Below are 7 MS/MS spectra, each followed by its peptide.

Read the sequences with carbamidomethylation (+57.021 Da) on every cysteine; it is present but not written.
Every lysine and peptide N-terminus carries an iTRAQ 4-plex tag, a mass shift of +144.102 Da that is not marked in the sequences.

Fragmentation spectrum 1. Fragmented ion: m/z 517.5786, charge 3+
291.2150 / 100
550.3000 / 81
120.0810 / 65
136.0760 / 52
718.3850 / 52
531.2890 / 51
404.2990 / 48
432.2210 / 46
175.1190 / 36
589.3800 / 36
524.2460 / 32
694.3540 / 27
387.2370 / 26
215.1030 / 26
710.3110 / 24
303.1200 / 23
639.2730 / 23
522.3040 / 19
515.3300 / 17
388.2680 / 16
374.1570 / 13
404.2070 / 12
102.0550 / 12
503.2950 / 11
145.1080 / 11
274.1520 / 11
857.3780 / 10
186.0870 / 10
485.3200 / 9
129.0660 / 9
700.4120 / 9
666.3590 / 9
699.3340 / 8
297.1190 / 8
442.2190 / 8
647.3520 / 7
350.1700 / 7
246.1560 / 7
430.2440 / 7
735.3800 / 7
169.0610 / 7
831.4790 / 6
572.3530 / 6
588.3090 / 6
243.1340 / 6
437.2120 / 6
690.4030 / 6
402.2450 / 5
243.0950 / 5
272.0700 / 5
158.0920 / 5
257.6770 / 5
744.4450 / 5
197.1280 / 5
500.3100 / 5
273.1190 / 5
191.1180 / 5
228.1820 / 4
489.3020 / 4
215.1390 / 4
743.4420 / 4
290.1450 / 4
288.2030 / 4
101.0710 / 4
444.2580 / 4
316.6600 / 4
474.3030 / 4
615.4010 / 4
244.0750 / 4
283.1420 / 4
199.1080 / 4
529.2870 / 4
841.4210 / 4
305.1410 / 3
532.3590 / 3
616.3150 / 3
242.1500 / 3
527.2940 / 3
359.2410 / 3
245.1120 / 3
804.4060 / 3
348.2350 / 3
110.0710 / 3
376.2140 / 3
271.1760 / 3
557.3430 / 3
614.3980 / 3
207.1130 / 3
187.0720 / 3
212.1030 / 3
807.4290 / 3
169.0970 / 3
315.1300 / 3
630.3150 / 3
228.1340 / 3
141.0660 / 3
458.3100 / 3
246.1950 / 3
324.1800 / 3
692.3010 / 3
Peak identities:
mz,ion
175.1190,y1
290.1450,y2
437.2120,y3
524.2460,y4
639.2730,y5
710.3110,y6
857.3780,y7
246.1560,b1
432.2210,b3
531.2890,b4
694.3540,b5
841.4210,b6
158.0920,y1-17
273.1190,y2-17
692.3010,y6-18
503.2950,a4
666.3590,a5
102.0550,imm(E)
120.0810,imm(F)
136.0760,imm(Y)
145.1080,tag ion
Top candidate: TGEVYFADSFDR
Confidence: 0.99

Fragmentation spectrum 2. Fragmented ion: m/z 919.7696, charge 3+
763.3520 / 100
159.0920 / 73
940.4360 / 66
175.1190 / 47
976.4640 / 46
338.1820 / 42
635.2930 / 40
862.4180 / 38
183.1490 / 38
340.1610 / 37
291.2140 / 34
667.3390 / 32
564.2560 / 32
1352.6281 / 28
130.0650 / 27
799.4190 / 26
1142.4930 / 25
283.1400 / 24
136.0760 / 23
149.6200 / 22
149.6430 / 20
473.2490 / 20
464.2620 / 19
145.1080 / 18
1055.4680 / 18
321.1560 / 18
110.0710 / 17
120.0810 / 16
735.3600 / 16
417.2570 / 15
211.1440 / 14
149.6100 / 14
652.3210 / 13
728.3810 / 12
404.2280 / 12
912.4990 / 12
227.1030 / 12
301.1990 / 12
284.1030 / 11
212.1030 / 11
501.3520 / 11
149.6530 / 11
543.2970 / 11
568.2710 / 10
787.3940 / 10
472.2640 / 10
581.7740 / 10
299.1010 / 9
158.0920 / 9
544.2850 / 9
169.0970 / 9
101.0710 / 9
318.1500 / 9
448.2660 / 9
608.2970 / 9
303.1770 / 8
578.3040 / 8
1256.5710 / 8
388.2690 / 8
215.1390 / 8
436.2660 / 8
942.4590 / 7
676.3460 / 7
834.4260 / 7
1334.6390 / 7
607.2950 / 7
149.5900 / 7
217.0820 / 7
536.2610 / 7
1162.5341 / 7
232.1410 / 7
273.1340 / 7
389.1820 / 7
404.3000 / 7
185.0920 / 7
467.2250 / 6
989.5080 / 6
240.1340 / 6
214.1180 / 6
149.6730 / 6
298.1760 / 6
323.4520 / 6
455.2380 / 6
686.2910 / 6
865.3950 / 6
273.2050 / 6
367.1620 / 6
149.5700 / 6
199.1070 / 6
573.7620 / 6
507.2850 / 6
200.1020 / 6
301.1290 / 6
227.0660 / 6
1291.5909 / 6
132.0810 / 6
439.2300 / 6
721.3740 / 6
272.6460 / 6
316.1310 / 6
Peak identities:
mz,ion
175.1190,y1
338.1820,y2
467.2250,y3
568.2710,y4
667.3390,y5
940.4360,y8
1055.4680,y9
1142.4930,y10
1352.6281,y12
232.1410,b1
303.1770,b2
404.2280,b3
564.2560,b4
635.2930,b5
763.3520,b6
862.4180,b7
976.4640,b8
1162.5341,b9
1291.5909,b10
158.0920,y1-17
321.1560,y2-17
865.3950,y7-18
536.2610,a4
607.2950,a5
735.3600,a6
834.4260,a7
183.1490,internal-IP-28
200.1020,internal-AQ
211.1440,internal-IP
214.1180,internal-VN
217.0820,internal-TD
273.1340,internal-NW-28
298.1760,internal-PLS
301.1290,internal-NW
316.1310,internal-WE
101.0710,imm(Q)
136.0760,imm(Y)
159.0920,imm(W)
145.1080,tag ion
608.2970,a5 13C
Top candidate: SATCAQVNWEIPLSN[Deamidated]GTDVTEYR with an M+1 precursor
Confidence: 0.90

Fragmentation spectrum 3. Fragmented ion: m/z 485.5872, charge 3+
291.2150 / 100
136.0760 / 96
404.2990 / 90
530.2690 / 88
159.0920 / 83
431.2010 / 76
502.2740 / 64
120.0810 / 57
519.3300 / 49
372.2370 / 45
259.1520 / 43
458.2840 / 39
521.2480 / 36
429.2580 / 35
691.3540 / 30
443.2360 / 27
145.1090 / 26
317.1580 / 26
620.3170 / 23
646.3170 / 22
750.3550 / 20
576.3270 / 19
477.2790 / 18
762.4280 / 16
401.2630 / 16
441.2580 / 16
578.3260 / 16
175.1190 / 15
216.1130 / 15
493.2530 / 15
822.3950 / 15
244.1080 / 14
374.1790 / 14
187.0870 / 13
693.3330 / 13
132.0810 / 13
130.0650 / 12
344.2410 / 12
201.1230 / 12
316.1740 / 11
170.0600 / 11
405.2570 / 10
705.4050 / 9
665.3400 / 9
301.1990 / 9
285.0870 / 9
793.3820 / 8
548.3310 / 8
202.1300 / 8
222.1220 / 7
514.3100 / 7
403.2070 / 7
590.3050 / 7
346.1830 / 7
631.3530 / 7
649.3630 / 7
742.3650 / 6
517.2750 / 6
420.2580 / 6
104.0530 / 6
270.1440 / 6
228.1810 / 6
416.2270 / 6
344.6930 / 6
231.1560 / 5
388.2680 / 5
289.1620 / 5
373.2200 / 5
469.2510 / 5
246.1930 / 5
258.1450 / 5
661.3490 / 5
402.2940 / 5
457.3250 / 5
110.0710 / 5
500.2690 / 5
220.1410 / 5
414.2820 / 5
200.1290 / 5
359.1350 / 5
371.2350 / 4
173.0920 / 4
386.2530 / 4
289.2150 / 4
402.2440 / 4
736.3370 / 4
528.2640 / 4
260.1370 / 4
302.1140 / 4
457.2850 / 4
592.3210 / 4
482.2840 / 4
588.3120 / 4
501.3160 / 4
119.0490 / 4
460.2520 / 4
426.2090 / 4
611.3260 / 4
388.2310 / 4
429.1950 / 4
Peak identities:
mz,ion
291.2150,y1
404.2990,y2
519.3300,y3
705.4050,y4
762.4280,y5
202.1300,b1
317.1580,b2
374.1790,b3
431.2010,b4
530.2690,b5
693.3330,b6
750.3550,b7
501.3160,y3-18
344.6930,y4-17^2
289.1620,a2
346.1830,a3
403.2070,a4
502.2740,a5
665.3400,a6
216.1130,internal-GW-28
244.1080,internal-GW
302.1140,internal-WD
359.1350,internal-GWD
136.0760,imm(Y)
159.0920,imm(W)
145.1090,tag ion
Top candidate: GN[Deamidated]GGVYGWDLK
Confidence: 0.98

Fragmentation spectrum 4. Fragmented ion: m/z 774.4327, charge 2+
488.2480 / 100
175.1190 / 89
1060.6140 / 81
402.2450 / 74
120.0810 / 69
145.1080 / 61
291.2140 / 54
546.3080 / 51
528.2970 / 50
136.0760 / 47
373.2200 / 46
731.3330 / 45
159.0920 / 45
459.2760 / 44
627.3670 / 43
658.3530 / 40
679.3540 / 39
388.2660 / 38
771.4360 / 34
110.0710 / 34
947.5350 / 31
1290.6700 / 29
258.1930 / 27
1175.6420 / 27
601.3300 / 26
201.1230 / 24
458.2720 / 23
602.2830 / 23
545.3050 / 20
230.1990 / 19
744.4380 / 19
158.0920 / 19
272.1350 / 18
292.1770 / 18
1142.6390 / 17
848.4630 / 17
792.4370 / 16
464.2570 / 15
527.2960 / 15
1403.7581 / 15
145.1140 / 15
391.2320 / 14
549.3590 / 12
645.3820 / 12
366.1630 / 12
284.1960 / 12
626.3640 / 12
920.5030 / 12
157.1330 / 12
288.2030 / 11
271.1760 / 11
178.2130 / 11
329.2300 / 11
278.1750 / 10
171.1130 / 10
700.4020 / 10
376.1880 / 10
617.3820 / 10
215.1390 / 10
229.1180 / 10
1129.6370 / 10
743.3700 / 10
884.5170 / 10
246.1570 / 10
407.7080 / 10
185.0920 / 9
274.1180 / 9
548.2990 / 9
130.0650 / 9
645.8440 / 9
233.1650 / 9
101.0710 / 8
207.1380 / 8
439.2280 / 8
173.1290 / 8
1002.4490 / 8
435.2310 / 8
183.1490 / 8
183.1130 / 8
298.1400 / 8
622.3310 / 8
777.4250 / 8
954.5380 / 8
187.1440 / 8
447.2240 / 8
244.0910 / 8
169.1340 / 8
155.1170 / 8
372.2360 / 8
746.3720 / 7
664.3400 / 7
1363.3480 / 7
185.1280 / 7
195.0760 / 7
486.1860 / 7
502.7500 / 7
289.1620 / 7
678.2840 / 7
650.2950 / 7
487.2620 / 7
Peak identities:
mz,ion
175.1190,y1
289.1620,y2
402.2450,y3
664.3400,y5
777.4250,y6
848.4630,y7
947.5350,y8
1060.6140,y9
1175.6420,y10
1290.6700,y11
645.8440,y11^2
258.1930,b1
373.2200,b2
488.2480,b3
601.3300,b4
700.4020,b5
771.4360,b6
884.5170,b7
158.0920,y1-17
272.1350,y2-17
230.1990,a1
284.1960,internal-LVA
376.1880,internal-IFD
447.2240,internal-AIFD
120.0810,imm(F)
145.1080,tag ion
Top candidate: LDN[Deamidated]LVAIFDINR
Confidence: 0.99

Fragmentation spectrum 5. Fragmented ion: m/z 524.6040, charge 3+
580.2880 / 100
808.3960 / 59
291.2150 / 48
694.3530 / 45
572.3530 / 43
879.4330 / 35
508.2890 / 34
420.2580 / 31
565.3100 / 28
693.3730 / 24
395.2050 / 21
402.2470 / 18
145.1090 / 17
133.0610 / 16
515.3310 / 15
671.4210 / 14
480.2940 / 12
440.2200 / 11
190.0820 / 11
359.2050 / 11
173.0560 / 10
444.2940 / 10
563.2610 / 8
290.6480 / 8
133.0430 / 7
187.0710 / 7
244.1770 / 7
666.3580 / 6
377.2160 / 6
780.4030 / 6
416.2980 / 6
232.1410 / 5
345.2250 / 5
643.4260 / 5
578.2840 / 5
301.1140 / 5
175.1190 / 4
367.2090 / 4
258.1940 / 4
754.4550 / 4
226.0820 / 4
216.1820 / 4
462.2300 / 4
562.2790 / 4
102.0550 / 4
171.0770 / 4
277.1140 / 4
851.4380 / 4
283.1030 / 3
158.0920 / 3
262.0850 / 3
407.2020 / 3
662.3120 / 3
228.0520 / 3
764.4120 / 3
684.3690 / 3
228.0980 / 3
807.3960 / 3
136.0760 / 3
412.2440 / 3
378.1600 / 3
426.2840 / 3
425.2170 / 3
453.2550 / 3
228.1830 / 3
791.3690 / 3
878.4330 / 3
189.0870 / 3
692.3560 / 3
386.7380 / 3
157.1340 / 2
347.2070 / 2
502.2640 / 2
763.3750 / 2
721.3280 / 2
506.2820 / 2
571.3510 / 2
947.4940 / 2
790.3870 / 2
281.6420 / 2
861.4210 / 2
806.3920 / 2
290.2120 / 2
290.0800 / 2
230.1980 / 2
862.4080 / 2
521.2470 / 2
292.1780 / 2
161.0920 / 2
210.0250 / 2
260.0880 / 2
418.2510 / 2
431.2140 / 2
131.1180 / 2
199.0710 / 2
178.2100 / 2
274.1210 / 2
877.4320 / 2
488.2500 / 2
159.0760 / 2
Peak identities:
mz,ion
291.2150,y1
420.2580,y2
580.2880,y3
290.6480,y3^2
693.3730,y4
764.4120,y5
232.1410,b1
395.2050,b2
508.2890,b3
565.3100,b4
694.3530,b5
808.3960,b6
879.4330,b7
402.2470,y2-18
562.2790,y3-18
563.2610,y3-17
281.6420,y3-18^2
431.2140,y6-17^2
790.3870,b6-18
791.3690,b6-17
861.4210,b7-18
862.4080,b7-17
367.2090,a2
480.2940,a3
666.3580,a5
780.4030,a6
851.4380,a7
159.0760,internal-GE-28
187.0710,internal-GE
262.0850,internal-CE-28
274.1210,internal-LC
283.1030,internal-GEN-18
290.0800,internal-CE
301.1140,internal-GEN
102.0550,imm(E)
133.0430,imm(C(cam))
136.0760,imm(Y)
145.1090,tag ion
Top candidate: SYLGENALCEK
Confidence: 0.99

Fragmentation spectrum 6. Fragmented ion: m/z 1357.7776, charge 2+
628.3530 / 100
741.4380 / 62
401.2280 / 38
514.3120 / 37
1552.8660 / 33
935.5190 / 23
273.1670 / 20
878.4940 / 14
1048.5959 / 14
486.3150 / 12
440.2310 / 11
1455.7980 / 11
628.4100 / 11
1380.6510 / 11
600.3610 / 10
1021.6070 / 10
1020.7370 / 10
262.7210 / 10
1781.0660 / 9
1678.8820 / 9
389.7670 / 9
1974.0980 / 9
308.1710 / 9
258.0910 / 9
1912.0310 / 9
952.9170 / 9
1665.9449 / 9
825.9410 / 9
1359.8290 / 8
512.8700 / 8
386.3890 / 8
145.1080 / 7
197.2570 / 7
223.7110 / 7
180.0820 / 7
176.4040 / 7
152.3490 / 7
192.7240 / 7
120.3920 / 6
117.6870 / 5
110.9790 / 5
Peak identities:
mz,ion
628.4100,y5
1455.7980,y12
1552.8660,y13
1665.9449,y14
273.1670,b1
401.2280,b2
514.3120,b3
628.3530,b4
741.4380,b5
878.4940,b6
935.5190,b7
1048.5959,b8
486.3150,a3
600.3610,a4
258.0910,internal-PC
308.1710,internal-IHG
145.1080,tag ion
Top candidate: QQLNIHGLLPPCIISQELQVLR with an M+1 precursor
Confidence: 0.99

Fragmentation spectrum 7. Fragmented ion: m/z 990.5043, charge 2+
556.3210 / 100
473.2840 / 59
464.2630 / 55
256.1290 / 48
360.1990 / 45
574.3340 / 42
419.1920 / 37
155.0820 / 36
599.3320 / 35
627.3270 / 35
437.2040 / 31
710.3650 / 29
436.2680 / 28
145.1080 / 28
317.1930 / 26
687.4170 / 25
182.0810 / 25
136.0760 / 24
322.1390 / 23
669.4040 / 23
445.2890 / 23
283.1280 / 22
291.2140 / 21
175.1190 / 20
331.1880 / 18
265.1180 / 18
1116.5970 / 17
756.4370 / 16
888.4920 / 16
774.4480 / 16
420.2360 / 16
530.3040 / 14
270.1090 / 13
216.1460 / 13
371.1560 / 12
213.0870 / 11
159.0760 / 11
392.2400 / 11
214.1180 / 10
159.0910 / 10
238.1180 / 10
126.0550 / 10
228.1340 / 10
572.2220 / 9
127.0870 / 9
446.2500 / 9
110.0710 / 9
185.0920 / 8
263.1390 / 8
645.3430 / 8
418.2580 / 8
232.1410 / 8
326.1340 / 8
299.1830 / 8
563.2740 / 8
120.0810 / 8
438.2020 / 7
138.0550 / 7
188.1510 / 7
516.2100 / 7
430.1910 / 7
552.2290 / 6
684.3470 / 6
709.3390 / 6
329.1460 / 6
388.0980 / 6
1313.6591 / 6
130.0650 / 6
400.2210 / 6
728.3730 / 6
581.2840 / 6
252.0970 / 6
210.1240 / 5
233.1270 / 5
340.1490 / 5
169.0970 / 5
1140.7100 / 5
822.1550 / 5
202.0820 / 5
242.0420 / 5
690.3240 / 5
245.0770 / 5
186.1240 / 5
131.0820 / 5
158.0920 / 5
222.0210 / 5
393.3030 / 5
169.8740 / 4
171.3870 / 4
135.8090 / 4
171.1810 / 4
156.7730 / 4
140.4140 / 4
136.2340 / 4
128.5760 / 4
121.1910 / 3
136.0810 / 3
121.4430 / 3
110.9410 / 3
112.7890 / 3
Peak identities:
mz,ion
182.0810,y1
283.1280,y2
340.1490,y3
437.2040,y4
552.2290,y5
232.1410,b1
360.1990,b2
473.2840,b3
574.3340,b4
687.4170,b5
774.4480,b6
888.4920,b7
1116.5970,b9
265.1180,y2-18
322.1390,y3-18
419.1920,y4-18
556.3210,b4-18
669.4040,b5-18
756.4370,b6-18
445.2890,a3
127.0870,internal-PG-28
131.0820,internal-GT-28
155.0820,internal-PG
159.0760,internal-GT
185.0920,internal-DP-28
186.1240,internal-VN-28
202.0820,internal-SN
213.0870,internal-DP
214.1180,internal-VN
228.1340,internal-NL
238.1180,internal-PGT-18
256.1290,internal-PGT
270.1090,internal-DPG
329.1460,internal-DVN
371.1560,internal-DPGT
430.1910,internal-SNLD
136.0760,imm(Y)
145.1080,tag ion
Top candidate: SQLTISNLDVNVDPGTY
Confidence: 0.99

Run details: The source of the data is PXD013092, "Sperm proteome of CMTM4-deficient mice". Taxonomy: Mus musculus. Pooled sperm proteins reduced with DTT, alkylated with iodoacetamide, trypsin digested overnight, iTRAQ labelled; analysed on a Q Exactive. Sample details: material: sperm; itraq mix: Cmtm4 knockout and wild type. Peptides were produced with trypsin as the protease. For these measurements the instrument was Q Exactive.